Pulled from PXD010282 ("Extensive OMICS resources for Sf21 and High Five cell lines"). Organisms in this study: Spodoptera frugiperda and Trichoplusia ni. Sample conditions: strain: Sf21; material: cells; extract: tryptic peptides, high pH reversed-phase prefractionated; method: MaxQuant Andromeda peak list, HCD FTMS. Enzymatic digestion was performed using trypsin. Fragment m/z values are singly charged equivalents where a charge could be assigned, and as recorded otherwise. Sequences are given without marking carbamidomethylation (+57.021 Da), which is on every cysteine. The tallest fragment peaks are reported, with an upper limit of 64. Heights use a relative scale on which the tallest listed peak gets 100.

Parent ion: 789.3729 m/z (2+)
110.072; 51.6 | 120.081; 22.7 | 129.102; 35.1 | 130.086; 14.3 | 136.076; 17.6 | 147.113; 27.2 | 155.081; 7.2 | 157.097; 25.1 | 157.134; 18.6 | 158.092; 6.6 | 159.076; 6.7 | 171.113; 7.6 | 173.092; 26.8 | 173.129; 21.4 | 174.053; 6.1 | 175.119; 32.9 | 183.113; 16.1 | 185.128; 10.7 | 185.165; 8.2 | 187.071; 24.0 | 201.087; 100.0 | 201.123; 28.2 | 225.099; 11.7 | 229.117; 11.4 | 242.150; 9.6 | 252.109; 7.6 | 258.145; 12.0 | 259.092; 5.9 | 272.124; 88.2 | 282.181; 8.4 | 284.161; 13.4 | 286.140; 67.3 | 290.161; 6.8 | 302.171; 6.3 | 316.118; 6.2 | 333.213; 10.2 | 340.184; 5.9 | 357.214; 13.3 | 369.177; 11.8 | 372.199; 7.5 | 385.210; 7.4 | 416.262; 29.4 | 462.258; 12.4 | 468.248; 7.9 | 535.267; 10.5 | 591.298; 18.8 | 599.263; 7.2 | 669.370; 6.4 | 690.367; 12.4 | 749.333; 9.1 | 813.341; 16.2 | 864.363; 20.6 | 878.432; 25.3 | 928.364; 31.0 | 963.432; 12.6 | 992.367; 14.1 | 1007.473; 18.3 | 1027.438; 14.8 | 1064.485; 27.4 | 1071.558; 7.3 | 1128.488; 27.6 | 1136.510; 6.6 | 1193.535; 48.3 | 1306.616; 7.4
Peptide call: AEALGEEGMVEESVK (confidence 99%)
Calculated monoisotopic mass: 1576.7291 Da; Precursor error: +1.4 ppm; Explained intensity: 40%; Measured neutral mass: 1576.731 Da; Order not fixed by the main ion series: A1-E2, G8-M9, S13-V14
Ions assigned: 129.102 (y1-H2O) | 130.086 (y1-NH3) | 147.113 (y1) | 173.092 (a2) | 201.087 (b2) | 242.150 (int ALG) | 272.124 (b3) | 333.213 (y3) | 357.214 (a4) | 385.210 (b4) | 462.258 (y4) | 591.298 (y5) | 690.367 (y6) | 878.432 (y8) | 1007.473 (y9) | 1136.510 (y10) | 1193.535 (y11) | 1306.616 (y12)